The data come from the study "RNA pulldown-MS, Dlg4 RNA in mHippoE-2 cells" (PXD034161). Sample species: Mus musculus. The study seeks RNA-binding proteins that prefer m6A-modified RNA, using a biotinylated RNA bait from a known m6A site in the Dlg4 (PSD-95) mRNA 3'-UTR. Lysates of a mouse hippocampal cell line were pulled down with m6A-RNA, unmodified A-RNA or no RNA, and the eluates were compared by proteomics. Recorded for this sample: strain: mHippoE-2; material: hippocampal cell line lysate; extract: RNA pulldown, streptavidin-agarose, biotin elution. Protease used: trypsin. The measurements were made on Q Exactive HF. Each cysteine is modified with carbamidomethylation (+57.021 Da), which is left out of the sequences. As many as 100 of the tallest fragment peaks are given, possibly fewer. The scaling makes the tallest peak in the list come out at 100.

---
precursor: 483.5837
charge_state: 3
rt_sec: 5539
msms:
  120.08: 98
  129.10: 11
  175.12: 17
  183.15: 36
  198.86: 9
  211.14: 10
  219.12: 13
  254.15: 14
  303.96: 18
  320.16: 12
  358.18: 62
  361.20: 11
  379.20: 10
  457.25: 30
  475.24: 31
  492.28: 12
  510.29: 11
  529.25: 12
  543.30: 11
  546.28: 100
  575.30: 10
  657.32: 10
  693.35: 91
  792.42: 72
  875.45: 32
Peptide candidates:
  EGLPLM(+15.99)VFANWR, 99%
Mods: oxidation on M6
Precursor error: +0.7 ppm
Backbone bonds with an ion: 8 of 11
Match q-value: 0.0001
Source protein: Acetyl-CoA carboxylase 1 (Acaca, Q5SWU9)
Protein positions: 2035-2046
Observed mass: 1447.729 Da
Residues the ladder does not order: E1-L3, P4-L5
Marked peaks: y1 = 175.12, y2 = 361.20, y3 = 475.24, y4 = 546.28, y5 = 693.35, y6 = 792.42, y9 2+ = 575.30, b5 = 510.29, b6 = 657.32, y4-NH3 = 529.25, y7-CH4SO = 875.45, y9-CH4SO 2+ = 543.30, b4-H2O = 379.20, b5-H2O = 492.28, LP-CO internal = 183.15, LP internal = 211.14, PLM(+15.99) internal = 358.18, PLM(+15.99)V internal = 457.25, immonium F = 120.08